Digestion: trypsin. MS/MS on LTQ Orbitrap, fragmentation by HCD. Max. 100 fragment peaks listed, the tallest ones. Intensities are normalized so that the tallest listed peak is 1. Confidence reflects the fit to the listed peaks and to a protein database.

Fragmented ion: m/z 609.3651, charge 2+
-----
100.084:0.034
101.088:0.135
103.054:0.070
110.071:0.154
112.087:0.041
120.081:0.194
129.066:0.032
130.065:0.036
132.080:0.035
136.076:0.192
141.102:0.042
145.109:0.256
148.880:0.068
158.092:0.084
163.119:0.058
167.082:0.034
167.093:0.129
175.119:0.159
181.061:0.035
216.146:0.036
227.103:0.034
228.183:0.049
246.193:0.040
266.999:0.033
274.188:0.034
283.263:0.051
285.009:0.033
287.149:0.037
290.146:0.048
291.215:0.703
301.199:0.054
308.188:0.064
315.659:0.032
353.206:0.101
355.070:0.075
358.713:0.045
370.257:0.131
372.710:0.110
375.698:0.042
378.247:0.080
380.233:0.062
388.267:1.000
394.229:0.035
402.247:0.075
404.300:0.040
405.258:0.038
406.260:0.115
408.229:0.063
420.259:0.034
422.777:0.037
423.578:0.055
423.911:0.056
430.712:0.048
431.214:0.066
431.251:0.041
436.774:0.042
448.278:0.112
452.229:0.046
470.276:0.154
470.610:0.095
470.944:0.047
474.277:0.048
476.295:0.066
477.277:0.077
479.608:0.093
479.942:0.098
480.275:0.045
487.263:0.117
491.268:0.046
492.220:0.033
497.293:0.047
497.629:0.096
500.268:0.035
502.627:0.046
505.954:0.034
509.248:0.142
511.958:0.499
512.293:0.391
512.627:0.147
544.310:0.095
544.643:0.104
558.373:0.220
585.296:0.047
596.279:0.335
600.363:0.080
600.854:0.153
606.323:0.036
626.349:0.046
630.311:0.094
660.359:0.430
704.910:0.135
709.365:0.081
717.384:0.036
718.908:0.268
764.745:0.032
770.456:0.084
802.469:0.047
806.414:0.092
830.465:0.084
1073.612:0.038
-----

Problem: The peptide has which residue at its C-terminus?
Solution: K (lysine).

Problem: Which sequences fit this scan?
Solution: [+144.1021]-FRPDGLPK[+144.1021]
Confidence: firm

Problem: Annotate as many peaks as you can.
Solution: {"291.215": "y1", "388.267": "y2", "558.373": "y4", "770.456": "y6", "448.278": "b2", "660.359": "b4", "717.384": "b5", "830.465": "b6", "274.188": "y1-NH3", "370.257": "y2-H2O", "431.251": "b2-NH3", "802.469": "a6", "600.363": "precursor-H2O 2+", "600.854": "precursor-NH3 2+", "112.087": "Imm-R-NH3", "120.081": "Imm-F", "145.109": "cleaved tag"}

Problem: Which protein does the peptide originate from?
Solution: Serum amyloid A-4 protein (SAA4, P35542), residues 121 to 128.

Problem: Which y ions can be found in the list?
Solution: y1, y2, y4 and y6.

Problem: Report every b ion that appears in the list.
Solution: b2, b4, b5 and b6.

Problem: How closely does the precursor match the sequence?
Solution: Theoretical m/z = 609.3659, thus error = -1.3 ppm.